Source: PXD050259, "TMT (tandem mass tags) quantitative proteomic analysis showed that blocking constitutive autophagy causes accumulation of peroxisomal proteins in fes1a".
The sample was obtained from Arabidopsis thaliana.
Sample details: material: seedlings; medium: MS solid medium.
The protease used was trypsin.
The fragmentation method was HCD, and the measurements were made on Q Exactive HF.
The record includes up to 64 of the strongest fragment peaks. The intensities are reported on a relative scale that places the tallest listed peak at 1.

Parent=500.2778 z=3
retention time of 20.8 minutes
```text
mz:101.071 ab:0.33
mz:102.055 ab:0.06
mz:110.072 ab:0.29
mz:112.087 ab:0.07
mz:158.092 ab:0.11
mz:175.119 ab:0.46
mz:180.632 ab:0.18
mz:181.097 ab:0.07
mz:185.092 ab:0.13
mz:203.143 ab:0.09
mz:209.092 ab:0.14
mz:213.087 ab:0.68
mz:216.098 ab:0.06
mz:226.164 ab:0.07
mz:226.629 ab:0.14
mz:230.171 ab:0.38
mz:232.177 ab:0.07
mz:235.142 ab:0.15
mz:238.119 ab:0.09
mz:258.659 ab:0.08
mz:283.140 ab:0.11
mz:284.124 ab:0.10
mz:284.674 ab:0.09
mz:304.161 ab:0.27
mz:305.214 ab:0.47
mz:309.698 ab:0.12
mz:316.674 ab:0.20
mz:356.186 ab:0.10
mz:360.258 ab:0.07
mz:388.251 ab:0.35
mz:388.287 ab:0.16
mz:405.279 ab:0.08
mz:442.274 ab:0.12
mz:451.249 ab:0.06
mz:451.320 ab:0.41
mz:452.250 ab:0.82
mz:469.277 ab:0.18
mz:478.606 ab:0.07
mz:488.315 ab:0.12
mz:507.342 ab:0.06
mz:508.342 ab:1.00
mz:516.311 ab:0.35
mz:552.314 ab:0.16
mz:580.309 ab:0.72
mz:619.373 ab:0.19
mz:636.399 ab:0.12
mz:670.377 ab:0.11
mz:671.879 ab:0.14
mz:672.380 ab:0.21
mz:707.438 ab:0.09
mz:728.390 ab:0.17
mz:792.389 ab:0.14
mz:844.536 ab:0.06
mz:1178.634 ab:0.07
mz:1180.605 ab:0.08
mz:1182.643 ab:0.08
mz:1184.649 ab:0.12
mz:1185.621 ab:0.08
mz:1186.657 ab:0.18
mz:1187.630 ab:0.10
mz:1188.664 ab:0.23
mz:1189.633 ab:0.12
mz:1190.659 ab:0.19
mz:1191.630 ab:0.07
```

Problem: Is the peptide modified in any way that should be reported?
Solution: Affirmative: a TMTpro tag on the N-terminus, oxidation on M1 and a TMTpro tag on K8.

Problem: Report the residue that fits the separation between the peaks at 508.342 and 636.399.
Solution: The spacing comes out at 128.057. That corresponds to glutamine (Q), residue mass 128.059.

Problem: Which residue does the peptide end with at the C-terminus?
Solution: Lysine, written K.

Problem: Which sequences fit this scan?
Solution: [+304.2071]-M[+15.9949]QPDAQGK[+304.2071]
How sure: 99%

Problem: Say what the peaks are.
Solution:
| m/z | ion |
|---|---|
| 451.320 | y1 |
| 226.164 | y1^2+ |
| 508.342 | y2 |
| 636.399 | y3 |
| 707.438 | y4 |
| 452.250 | b1 |
| 580.309 | b2 |
| 792.389 | b4 |
| 619.373 | y3-NH3 |
| 516.311 | b2-CH4SO |
| 728.390 | b4-CH4SO |
| 552.314 | a2 |
| 284.124 | PDA internal |
| 101.071 | imm(Q) |
| 305.214 | cleaved tag |

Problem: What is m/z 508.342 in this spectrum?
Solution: The peak at m/z 508.342 is assigned to y2, which represents the last 2 residues (GK), charge 1+.

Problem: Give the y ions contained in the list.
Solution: y1, y2, y3 and y4.

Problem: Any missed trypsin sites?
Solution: Missed cleavages: none.